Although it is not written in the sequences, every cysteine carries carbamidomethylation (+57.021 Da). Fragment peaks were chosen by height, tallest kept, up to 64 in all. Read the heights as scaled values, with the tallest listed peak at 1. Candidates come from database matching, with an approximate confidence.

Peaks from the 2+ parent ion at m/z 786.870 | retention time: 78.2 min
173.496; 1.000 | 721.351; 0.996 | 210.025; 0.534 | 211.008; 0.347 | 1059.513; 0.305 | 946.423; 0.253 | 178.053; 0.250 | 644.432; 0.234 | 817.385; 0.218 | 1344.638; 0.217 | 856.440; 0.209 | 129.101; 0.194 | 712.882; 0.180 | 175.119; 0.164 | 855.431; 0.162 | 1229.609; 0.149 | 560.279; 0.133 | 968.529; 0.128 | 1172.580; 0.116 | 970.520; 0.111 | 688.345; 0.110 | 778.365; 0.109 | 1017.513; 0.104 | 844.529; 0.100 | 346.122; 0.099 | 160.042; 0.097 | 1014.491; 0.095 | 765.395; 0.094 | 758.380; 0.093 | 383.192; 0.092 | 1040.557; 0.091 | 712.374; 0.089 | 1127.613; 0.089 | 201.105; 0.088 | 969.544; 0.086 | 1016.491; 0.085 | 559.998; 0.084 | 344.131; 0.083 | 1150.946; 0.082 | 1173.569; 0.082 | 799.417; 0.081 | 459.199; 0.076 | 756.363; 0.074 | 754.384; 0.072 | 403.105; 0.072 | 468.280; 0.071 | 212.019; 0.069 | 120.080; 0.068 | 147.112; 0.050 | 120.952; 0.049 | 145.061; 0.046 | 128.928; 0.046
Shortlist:
1) MPN[+0.9840]GILEEQEQQR, probability 99%
Theoretical neutral mass: 1571.7250 Da; Bonds covered: 10 of 12; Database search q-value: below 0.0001; Source protein: Receptor-type tyrosine-protein phosphatase epsilon (Ptpre, P49446); Position in protein: 85-97; Taxon: Mus musculus
Annotation: 175.119 y1 | 201.105 a2 | 344.131 b3 | 383.192 int PN[+0.9840]GI | 560.279 y4 | 688.345 y5 | 721.351 y12^2 | 756.363 b7 | 778.365 precursor-NH3^2 | 817.385 y6 | 946.423 y7 | 1059.513 y8 | 1172.580 y9 | 1229.609 y10 | 1344.638 y11

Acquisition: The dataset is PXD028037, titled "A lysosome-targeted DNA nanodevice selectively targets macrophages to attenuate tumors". The sample was obtained from Mus musculus. Proteins were cut into peptides with trypsin. Measured on Orbitrap Fusion Lumos (HCD).